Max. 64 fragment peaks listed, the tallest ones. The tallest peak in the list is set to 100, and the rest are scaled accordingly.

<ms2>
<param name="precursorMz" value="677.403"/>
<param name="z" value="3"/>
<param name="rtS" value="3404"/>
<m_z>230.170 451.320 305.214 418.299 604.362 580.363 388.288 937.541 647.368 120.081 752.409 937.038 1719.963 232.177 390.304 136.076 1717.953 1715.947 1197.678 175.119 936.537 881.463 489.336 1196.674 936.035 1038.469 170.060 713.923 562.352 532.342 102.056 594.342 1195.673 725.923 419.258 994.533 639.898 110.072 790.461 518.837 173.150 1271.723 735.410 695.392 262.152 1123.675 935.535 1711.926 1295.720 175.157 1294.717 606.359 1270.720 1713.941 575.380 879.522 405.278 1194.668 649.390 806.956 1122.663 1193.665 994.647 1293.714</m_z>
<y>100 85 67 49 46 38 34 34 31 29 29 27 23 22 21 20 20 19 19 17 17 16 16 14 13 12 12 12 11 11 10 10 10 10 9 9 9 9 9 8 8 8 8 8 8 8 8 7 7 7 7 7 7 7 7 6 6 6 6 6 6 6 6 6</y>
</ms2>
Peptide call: (tmtpro)-LADK(tmtpro)LEGDEK(tmtpro)
Match confidence: 0.99
Runners-up: none
Modifications: a TMTpro tag on the N-terminus, a TMTpro tag on K4 and a TMTpro tag on K10
Elemental formula: C71[13C]21H155N15[15N]6O28
Bond coverage: 9 of 9
Precursor neutral mass: 2029.187 Da
Stretches of unproven order: none
Annotated peaks: 102.06 [immonium E]; 305.21 [tag ion]; 390.30 [a1]; 418.30 [b1]; 451.32 [y1]; 489.34 [b2]; 518.84 [b4²⁺]; 562.35 [y2-H2O]; 575.38 [b5²⁺]; 580.36 [y2]; 604.36 [b3]; 639.90 [b6²⁺]; 695.39 [y3]; 713.92 [y7²⁺]; 725.92 [b8²⁺]; 752.41 [y4]; 790.46 [int DK(tmtpro)LE]; 806.96 [y9²⁺]; 994.53 [y6]

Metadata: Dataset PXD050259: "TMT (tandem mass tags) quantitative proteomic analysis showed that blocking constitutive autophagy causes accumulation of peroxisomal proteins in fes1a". The specimen is from Arabidopsis thaliana. The sample: material: seedlings; medium: MS solid medium. Digestion: trypsin. Instrument = Q Exactive HF; fragmentation = HCD.